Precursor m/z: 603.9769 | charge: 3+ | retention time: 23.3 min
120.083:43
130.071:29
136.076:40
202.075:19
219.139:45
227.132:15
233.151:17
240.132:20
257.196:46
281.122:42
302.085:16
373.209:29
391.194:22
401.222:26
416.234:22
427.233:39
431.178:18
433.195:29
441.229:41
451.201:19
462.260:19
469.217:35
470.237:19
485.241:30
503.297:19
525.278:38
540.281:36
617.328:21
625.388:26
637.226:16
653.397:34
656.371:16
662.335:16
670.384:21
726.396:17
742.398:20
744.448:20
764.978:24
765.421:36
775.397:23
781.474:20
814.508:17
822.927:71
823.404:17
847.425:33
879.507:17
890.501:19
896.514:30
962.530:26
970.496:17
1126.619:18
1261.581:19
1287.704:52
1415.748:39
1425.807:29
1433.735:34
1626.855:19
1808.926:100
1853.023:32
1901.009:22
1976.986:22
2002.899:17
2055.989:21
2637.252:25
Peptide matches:
  FHRVIKDFMIQGGDF - secure
Molecular formula: C84H124N22O21S | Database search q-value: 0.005 | Precursor neutral mass: 1808.909 Da
Fragment assignments: y2 (281.122), b3 (441.229), b5 (653.397), b6 (781.474), b7 (896.514), b10 (1287.704), b11 (1415.748), b13++ (765.421), b14++ (822.927), y14-NH3++ (823.404), b7-NH3 (879.507), b14-H2O (1626.855), a5 (625.388), int. KDF (391.194), imm. F (120.083)

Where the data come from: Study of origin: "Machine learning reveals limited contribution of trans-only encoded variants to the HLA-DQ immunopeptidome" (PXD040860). The sample was sourced from Homo sapiens. Conditions of this sample: run type: fraction series; strain: IHW09063; material: HLA-homozygous B lymphoblastoid cells; medium: RPMI with 15% fetal bovine serum and sodium pyruvate; extract: HLA-DQ-bound peptides (SPVL3 antibody affinity eluate); fraction: RP-HPLC fraction 23. Keep in mind that nobody digested this sample with a protease before measuring it. Spectrometer: TripleTOF 5600.